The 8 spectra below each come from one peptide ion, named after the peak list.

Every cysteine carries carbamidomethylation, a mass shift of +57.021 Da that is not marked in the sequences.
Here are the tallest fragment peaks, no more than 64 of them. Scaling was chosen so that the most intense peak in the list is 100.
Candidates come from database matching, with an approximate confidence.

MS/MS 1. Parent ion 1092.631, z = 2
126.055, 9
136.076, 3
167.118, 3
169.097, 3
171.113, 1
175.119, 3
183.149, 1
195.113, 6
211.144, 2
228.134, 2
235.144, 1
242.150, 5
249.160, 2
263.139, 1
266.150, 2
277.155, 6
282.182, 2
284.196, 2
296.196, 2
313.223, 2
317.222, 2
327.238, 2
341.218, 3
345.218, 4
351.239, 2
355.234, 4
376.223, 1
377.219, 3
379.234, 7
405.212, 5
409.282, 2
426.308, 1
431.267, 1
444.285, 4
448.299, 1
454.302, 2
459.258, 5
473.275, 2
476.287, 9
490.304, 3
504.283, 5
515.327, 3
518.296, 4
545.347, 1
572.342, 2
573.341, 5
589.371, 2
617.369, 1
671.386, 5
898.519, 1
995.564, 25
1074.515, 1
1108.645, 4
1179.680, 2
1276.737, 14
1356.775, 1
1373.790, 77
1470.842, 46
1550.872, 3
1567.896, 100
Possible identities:
1) LYVAGLPPPPALPNLPNAITR | 99%
Molecular formula: C103H166N26O26
Share of listed intensity explained: 83%
Bonds covered: 13 of 20
What each peak is: 136.076 [Y immonium] | 167.118 [int. PP-CO] | 169.097 [int. PA] | 171.113 [int. VA] | 175.119 [y1] | 183.149 [int. LP-CO] | 195.113 [int. PP] | 211.144 [int. LP] | 228.134 [int. NL] | 235.144 [int. YV-CO] | 242.150 [int. AGL] | 249.160 [a2] | 263.139 [int. YV] | 266.150 [int. PPA] | 277.155 [b2] | 282.182 [int. PAL] | 341.218 [int. VAGL] | 376.223 [b3] | 379.234 [int. PPAL] | 476.287 [a5] | 504.283 [b5] | 573.341 [int. PPPPAL] | 589.371 [a6] | 617.369 [b6] | 671.386 [y6] | 898.519 [y8] | 995.564 [y9] | 1108.645 [y10] | 1179.680 [y11] | 1276.737 [y12] | 1356.775 [y13-NH3] | 1373.790 [y13] | 1470.842 [y14] | 1550.872 [y15-NH3] | 1567.896 [y15]

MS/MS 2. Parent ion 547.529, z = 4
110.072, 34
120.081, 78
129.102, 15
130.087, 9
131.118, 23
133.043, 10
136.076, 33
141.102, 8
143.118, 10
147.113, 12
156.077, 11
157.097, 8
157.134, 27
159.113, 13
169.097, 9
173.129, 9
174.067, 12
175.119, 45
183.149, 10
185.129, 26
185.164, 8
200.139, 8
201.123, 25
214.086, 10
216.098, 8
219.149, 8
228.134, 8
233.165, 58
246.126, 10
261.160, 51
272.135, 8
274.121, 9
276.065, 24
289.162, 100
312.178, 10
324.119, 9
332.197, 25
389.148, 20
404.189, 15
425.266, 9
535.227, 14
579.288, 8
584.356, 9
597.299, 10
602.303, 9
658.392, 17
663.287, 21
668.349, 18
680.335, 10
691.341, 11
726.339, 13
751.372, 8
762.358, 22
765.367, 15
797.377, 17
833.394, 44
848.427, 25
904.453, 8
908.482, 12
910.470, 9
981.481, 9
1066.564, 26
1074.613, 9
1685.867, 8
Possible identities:
1) LCDLPLNGHTPSTLNELHR | 90%
Molecular formula: C93H151N29O30S
Share of listed intensity explained: 18%
Bonds covered: 8 of 18
What each peak is: 110.072 [H immonium] | 133.043 [C(cam) immonium] | 175.119 [y1] | 246.126 [a2] | 274.121 [b2] | 312.178 [y2] | 389.148 [b3] | 425.266 [y3] | 668.349 [y5] | 751.372 [b14-H2O++] | 1066.564 [y9] | 1685.867 [y15]

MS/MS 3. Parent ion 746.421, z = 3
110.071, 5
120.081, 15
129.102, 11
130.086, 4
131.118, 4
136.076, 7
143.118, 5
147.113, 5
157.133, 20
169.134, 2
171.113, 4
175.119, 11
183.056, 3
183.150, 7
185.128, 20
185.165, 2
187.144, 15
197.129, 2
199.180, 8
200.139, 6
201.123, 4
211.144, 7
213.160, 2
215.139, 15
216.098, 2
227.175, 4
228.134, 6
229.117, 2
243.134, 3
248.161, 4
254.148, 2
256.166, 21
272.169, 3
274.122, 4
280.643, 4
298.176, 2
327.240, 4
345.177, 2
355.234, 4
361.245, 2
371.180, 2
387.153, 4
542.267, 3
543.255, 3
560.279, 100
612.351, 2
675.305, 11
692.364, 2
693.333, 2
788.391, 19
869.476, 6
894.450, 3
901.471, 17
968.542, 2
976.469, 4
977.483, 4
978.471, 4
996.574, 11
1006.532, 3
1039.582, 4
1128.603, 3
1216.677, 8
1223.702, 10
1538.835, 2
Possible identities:
1) ALAVTDKPSIINILIDPSSNR | 99%
Molecular formula: C98H169N27O32
Share of listed intensity explained: 64%
Bonds covered: 11 of 20
What each peak is: 143.118 [int. AV-CO] | 157.133 [a2] | 171.113 [int. AV] | 175.119 [y1] | 185.128 [b2] | 199.180 [int. II-CO] | 200.139 [int. IN-CO] | 201.123 [int. VT] | 227.175 [int. II] | 228.134 [int. IN] | 229.117 [int. ID] | 256.166 [b3] | 280.643 [y5++] | 298.176 [int. PSI] | 327.240 [a4] | 345.177 [int. TDK] | 355.234 [b4] | 387.153 [int. DPSS] | 542.267 [y5-H2O] | 543.255 [y5-NH3] | 560.279 [y5] | 612.351 [b12++] | 675.305 [y6] | 788.391 [y7] | 901.471 [y8] | 996.574 [b10] | 1128.603 [y10] | 1223.702 [b12]

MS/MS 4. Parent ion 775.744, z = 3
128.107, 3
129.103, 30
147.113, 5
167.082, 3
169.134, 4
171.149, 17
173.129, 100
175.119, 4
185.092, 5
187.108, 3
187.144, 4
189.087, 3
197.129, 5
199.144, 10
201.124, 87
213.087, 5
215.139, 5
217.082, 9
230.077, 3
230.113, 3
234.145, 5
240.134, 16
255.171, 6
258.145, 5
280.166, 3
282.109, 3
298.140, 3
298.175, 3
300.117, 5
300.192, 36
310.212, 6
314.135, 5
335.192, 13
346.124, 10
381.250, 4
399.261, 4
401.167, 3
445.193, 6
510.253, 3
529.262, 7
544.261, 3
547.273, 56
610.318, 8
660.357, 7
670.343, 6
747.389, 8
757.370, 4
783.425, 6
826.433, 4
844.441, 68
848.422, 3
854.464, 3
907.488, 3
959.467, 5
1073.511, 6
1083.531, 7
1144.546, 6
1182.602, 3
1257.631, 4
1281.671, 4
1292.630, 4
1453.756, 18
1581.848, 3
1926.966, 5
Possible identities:
1) TVVVSEEKPVLANDPSLPDTSK | 99%
Molecular formula: C101H169N25O37
Share of listed intensity explained: 91%
Bonds covered: 16 of 21
What each peak is: 129.103 [y1-H2O] | 147.113 [y1] | 167.082 [int. PS-H2O] | 169.134 [int. PV-CO] | 171.149 [int. VV-CO] | 173.129 [a2] | 185.092 [int. PS] | 187.108 [int. VS] | 189.087 [int. TS] | 197.129 [int. PV] | 199.144 [int. VV] | 201.124 [b2] | 213.087 [int. DP] | 217.082 [int. SE] | 230.077 [int. ND] | 234.145 [y2] | 240.134 [int. EK-H2O] | 258.145 [int. EK] | 280.166 [int. PSL-H2O] | 282.109 [int. DPS-H2O] | 298.175 [int. PSL] | 300.117 [int. DPS] | 300.192 [b3] | 310.212 [int. PVL] | 314.135 [int. PDT] | 335.192 [y3] | 346.124 [int. SEE] | 381.250 [b4-H2O] | 399.261 [b4] | 401.167 [int. PDTS] | 445.193 [int. VSEE] | 510.253 [int. PSLPD] | 529.262 [y5-H2O] | 547.273 [y5] | 610.318 [int. PVLAND] | 660.357 [y6] | 670.343 [y13-NH3++] | 747.389 [y7] | 826.433 [y8-H2O] | 844.441 [y8] | 854.464 [b8-H2O] | 959.467 [y9] | 1073.511 [y10] | 1144.546 [y11] | 1257.631 [y12] | 1453.756 [y14] | 1581.848 [y15] | 1926.966 [y18]

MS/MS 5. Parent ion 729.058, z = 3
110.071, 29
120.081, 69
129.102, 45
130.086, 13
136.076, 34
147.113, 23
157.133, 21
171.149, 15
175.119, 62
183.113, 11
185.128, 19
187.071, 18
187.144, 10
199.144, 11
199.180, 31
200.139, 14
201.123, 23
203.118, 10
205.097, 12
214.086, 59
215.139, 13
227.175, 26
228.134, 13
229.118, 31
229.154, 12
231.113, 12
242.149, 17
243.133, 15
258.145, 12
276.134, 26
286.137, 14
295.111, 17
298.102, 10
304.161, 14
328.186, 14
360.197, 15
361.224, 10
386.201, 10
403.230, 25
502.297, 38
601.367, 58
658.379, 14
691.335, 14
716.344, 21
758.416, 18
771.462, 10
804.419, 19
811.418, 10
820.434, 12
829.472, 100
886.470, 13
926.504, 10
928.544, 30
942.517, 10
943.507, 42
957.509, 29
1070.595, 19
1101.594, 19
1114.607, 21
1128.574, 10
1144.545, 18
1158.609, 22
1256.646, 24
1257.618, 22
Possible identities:
1) IKEESEIIEGEVVEVVVER | 98%
Molecular formula: C95H161N23O35
Share of listed intensity explained: 32%
Bonds covered: 11 of 18
What each peak is: 175.119 [y1] | 286.137 [int. GEV] | 304.161 [y2] | 328.186 [int. EVV] | 386.201 [y3-NH3] | 403.230 [y3] | 502.297 [y4] | 601.367 [y5] | 716.344 [b6] | 811.418 [b7-H2O] | 829.472 [y7] | 928.544 [y8] | 942.517 [b8] | 1114.607 [y10] | 1128.574 [b10] | 1257.618 [b11]

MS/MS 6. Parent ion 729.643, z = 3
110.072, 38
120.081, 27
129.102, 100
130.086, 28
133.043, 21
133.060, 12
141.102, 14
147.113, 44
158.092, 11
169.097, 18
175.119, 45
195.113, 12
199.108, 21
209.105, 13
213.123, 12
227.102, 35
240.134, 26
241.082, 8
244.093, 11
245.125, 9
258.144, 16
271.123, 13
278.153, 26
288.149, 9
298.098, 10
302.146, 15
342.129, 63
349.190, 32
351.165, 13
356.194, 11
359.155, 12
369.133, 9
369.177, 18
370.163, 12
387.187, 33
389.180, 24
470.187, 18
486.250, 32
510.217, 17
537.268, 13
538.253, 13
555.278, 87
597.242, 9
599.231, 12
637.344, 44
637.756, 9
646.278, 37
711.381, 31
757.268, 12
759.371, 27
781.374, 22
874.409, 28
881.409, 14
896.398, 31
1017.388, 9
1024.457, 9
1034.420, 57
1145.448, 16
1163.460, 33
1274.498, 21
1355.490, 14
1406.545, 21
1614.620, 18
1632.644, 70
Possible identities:
1) KEEPAPEDQECDLCHAMK | 99%
Molecular formula: C88H139N25O34S3
Share of listed intensity explained: 75%
Bonds covered: 13 of 17
What each peak is: 110.072 [H immonium] | 129.102 [y1-H2O] | 130.086 [y1-NH3] | 133.043 [C(cam) immonium] | 141.102 [int. PA-CO] | 147.113 [y1] | 169.097 [int. PA] | 199.108 [int. EP-CO] | 209.105 [int. HA] | 227.102 [int. EP] | 240.134 [b2-H2O] | 244.093 [int. DQ] | 258.144 [b2] | 278.153 [y2] | 298.098 [int. CH] | 342.129 [int. PED] | 349.190 [y3] | 369.133 [int. CHA] | 369.177 [b3-H2O] | 370.163 [b3-NH3] | 387.187 [b3] | 470.187 [int. PEDQ] | 486.250 [y4] | 510.217 [int. PAPED] | 537.268 [b5-H2O] | 538.253 [b5-NH3] | 555.278 [b5] | 599.231 [int. PEDQE] | 637.756 [y10-NH3++] | 646.278 [y5] | 759.371 [y6] | 781.374 [b7] | 896.398 [b8] | 1017.388 [y8-NH3] | 1024.457 [b9] | 1034.420 [y8] | 1145.448 [y9-H2O] | 1163.460 [y9] | 1274.498 [y10-NH3] | 1406.545 [y11] | 1614.620 [y13-H2O] | 1632.644 [y13]

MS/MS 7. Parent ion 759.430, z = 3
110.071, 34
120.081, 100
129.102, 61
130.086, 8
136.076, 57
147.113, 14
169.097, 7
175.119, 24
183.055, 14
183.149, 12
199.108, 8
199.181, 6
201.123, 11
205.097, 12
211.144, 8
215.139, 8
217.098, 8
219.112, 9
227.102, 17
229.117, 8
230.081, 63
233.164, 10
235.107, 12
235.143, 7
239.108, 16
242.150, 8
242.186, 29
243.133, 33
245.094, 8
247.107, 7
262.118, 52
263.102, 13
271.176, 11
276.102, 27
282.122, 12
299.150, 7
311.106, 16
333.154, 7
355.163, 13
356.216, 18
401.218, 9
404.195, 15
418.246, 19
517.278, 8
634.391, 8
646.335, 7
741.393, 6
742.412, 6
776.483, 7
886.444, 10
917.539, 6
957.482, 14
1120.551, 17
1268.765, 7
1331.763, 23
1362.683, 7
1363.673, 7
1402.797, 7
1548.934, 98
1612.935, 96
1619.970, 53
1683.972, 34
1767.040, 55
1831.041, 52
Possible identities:
1) FGAGLFAPLAPPRPIM[Oxidation]APPLAR | 90%
Molecular formula: C108H170N28O24S
Share of listed intensity explained: 42%
Bonds covered: 8 of 21
What each peak is: 120.081 [F immonium] | 175.119 [y1] | 205.097 [b2] | 242.150 [int. AGL] | 333.154 [b4] | 646.335 [b7-H2O] | 1331.763 [y12] | 1402.797 [y13] | 1548.934 [y15-CH4SO] | 1612.935 [y15] | 1619.970 [y16-CH4SO] | 1683.972 [y16] | 1767.040 [y17-CH4SO] | 1831.041 [y17]

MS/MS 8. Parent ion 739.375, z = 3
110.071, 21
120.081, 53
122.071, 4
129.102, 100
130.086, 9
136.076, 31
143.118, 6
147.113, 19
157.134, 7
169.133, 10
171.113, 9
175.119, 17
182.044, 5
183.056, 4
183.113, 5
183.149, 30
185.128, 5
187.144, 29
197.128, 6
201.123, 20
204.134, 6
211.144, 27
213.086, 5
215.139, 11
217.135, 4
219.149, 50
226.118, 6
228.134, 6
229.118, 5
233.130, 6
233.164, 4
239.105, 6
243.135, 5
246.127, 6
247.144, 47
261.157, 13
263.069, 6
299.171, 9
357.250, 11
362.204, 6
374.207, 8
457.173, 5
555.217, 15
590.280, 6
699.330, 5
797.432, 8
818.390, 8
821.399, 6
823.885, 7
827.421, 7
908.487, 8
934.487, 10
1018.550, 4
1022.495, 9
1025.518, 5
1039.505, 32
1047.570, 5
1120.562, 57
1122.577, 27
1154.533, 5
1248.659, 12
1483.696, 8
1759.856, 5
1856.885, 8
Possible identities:
1) VFIPLYSEIDPDKSSYTNK | 99%
Molecular formula: C102H154N22O33
Share of listed intensity explained: 47%
Bonds covered: 12 of 18
What each peak is: 120.081 [F immonium] | 129.102 [y1-H2O] | 130.086 [y1-NH3] | 136.076 [Y immonium] | 147.113 [y1] | 219.149 [a2] | 247.144 [b2] | 261.157 [y2] | 362.204 [y3] | 374.207 [int. PLY] | 590.280 [int. PLYSE] | 699.330 [y6] | 823.885 [y14++] | 827.421 [y7] | 1039.505 [y9] | 1154.533 [y10] | 1483.696 [y13] | 1759.856 [y15] | 1856.885 [y16]

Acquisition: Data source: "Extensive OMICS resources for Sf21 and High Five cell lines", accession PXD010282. Species in the dataset: Spodoptera frugiperda and Trichoplusia ni. Enzyme: trypsin. The software merged each recognised isotope cluster into one peak at charge 1.